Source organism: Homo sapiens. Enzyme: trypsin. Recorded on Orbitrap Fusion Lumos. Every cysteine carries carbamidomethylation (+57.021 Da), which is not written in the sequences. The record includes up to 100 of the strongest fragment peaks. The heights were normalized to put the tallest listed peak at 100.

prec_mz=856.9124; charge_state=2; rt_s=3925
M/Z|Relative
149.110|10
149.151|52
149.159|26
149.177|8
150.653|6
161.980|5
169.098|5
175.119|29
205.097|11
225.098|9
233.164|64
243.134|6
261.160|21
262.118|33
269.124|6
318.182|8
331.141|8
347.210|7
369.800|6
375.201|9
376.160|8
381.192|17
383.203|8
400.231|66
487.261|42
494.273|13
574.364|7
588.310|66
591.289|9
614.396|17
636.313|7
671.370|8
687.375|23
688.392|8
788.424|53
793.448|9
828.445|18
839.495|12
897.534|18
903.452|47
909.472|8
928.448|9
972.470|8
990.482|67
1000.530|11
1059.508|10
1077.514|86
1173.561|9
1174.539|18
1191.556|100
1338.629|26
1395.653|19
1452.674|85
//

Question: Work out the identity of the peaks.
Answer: 175.119 y1, 400.231 y3, 487.261 y4, 588.310 y5, 687.375 y6, 788.424 y7, 903.452 y8, 990.482 y9, 1077.514 y10, 1191.556 y11, 1338.629 y12, 1395.653 y13, 1452.674 y14, 261.160 b2, 318.182 b3, 375.201 b4, 636.313 b6, 383.203 y3-NH3, 972.470 y9-H2O, 1059.508 y10-H2O, 1174.539 y11-NH3, 233.164 a2, 205.097 internal FG, 262.118 internal FN, 376.160 internal GGFN

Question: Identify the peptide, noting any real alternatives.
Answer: LFGGFNSSDTVTSPQR (0.99)

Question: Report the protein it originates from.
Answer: Proto-oncogene tyrosine-protein kinase Src (SRC, P12931), residues 63 to 78.

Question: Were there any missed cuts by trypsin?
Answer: There are none.